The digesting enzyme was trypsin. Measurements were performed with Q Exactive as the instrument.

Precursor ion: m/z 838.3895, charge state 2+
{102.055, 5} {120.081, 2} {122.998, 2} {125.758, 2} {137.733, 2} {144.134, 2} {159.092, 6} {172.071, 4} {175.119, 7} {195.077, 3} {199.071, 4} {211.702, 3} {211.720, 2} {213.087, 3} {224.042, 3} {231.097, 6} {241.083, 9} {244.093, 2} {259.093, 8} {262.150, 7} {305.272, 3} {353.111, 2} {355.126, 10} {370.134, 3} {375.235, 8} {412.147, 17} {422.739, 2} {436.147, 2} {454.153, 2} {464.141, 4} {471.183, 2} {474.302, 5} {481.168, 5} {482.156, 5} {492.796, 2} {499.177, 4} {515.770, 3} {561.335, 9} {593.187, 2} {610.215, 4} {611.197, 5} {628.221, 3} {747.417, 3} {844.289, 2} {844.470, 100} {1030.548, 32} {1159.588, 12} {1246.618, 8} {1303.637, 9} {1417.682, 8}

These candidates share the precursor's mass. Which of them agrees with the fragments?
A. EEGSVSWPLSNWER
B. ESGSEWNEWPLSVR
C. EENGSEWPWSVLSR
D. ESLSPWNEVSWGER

Choice C (EENGSEWPWSVLSR).

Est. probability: 0.99
What each peak is:
mz,ion
844.470,y(7)+
1030.548,y(8)+
412.147,b(4)-H2O+
1159.588,y(9)+
355.126,b(3)-H2O+
1303.637,y(11)+
561.335,y(5)+
241.083,b(2)-H2O+
375.235,y(3)+
1417.682,y(12)+
1246.618,y(10)+
259.093,b(2)+
262.150,y(2)+
175.119,y(1)+
159.092,imm(W)
231.097,a(2)+
102.055,a(1)+
474.302,y(4)+
499.177,b(5)-H2O+
172.071,int. NG
747.417,y(6)+
628.221,b(6)-H2O+
515.770,y(8)++
422.739,y(7)++
244.093,int. EN